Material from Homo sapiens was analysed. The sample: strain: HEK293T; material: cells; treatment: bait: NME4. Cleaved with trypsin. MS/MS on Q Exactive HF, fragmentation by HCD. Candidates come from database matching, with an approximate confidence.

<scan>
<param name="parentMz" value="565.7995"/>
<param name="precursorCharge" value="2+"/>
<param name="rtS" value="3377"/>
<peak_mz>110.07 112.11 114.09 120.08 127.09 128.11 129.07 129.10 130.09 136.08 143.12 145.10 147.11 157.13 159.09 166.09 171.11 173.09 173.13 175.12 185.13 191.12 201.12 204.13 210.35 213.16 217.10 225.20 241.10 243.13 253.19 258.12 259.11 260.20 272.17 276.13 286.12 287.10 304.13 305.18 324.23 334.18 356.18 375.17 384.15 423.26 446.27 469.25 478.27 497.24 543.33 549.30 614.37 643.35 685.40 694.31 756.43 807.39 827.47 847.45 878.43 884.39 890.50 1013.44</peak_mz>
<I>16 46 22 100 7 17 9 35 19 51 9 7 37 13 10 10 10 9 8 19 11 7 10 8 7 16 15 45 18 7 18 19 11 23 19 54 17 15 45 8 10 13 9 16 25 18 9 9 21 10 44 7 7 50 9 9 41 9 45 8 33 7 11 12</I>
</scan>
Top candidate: [+42.0106]-NFAIGYYLK
Certainty: 0.50
Precursor neutral mass: 1129.584 Da
Interpreted peaks: 120.08 = imm(F), 129.07 = a1, 129.10 = y1-H2O, 130.09 = y1-NH3, 136.08 = imm(Y), 143.12 = internal IG-CO, 147.11 = y1, 157.13 = internal AI-CO, 171.11 = internal IG, 185.13 = internal AI, 260.20 = y2, 276.13 = a2, 286.12 = b2-H2O, 287.10 = b2-NH3, 304.13 = b2, 334.18 = internal IGY, 375.17 = b3, 384.15 = internal GYY, 423.26 = y3, 497.24 = internal IGYY, 643.35 = y5, 756.43 = y6, 827.47 = y7